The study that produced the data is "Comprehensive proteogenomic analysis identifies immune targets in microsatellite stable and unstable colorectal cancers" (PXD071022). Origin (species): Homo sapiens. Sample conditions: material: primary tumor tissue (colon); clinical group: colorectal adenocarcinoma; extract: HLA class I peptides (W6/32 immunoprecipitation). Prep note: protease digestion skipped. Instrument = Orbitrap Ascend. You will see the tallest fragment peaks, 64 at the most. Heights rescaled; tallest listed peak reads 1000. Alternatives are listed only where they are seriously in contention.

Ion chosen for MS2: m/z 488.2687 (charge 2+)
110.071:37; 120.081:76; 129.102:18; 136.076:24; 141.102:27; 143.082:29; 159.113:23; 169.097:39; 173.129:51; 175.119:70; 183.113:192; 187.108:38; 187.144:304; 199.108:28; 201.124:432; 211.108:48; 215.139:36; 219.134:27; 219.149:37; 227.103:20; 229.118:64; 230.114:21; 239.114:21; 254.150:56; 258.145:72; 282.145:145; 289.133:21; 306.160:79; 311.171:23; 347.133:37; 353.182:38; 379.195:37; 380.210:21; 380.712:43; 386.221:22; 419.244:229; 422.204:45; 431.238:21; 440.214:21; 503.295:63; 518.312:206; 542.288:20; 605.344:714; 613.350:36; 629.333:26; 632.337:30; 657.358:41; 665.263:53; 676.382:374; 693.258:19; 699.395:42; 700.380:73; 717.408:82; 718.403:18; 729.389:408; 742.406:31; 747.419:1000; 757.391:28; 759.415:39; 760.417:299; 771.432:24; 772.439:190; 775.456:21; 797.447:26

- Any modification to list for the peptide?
  No reportable modification.

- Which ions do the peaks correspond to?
  y1: 175.119
y2: 306.160
y3: 419.244
y4: 518.312
y5: 605.344
y6: 676.382
y7: 747.419
b2: 229.118
y2-NH3: 289.133
b2-H2O: 211.108
b3-H2O: 282.145
b4-H2O: 353.182
b5-H2O: 440.214
a2: 201.124
int(AA): 143.082
int(SV-CO): 159.113
int(SV-H2O): 169.097
int(SV): 187.108
int(AAS): 230.114
int(ASV): 258.145

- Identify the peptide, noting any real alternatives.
    EVAASVIMR: 99%